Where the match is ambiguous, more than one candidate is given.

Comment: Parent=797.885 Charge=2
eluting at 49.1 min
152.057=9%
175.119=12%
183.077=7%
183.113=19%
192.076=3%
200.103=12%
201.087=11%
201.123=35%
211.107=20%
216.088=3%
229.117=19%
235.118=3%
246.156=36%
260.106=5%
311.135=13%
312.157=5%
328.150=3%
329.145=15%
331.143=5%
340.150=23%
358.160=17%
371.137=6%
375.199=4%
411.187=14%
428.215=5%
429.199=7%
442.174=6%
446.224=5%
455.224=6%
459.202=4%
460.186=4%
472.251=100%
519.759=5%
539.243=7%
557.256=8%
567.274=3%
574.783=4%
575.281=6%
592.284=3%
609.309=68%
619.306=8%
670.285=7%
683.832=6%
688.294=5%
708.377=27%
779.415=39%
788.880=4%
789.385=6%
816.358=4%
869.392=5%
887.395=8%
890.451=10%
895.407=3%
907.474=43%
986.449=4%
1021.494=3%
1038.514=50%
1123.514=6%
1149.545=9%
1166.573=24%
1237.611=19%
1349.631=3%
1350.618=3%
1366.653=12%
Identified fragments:
y1	175.12
internal EA-H2O	183.08
internal AQ	200.10
internal EA	201.09
a2	201.12
b2-H2O	211.11
b2	229.12
internal HP	235.12
y2	246.16
internal QM	260.11
internal EAQ-H2O	311.14
internal EAQ	329.15
internal AQM	331.14
b3-H2O	340.15
b3	358.16
y3	375.20
b4-H2O	411.19
internal VEAQ	428.22
b4	429.20
y4-NH3	455.22
internal AQMQ	459.20
internal EAQM	460.19
y4	472.25
y9²⁺	519.76
b5-H2O	539.24
b5	557.26
y10-H2O²⁺	574.78
y10-NH3²⁺	575.28
y5-NH3	592.28
y5	609.31
y11²⁺	619.31
b6-H2O	670.29
y12²⁺	683.83
b6	688.29
y6	708.38
y7	779.42
precursor-H2O²⁺	788.88
precursor-H2O²⁺+i	789.39
b7	816.36
b8-H2O	869.39
b8	887.40
y8-NH3	890.45
y8	907.47
b9	986.45
y9-NH3	1021.49
y9	1038.51
b10	1123.51
y10-NH3	1149.55
y10	1166.57
y11	1237.61
y12	1366.65
Suggested sequence: EVEAQMQAVHPEAR (secure)
Chemical formula: C66H107N21O23S
Theoretical neutral mass: 1593.7569 Da
Bonds covered: 12 of 13
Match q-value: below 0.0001
Taxon: Ruegeria pomeroyi
Observed mass: 1593.755 Da
Residues whose order the peaks leave open: E1-V2

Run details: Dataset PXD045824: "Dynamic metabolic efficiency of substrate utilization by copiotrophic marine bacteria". Organisms in this study: Alteromonas macleodii and Ruegeria pomeroyi DSS-3. Recorded for this sample: strain: DSS-3; material: cells; medium: glucose + acetate. Cleaved with trypsin. The instrument used was Orbitrap Fusion.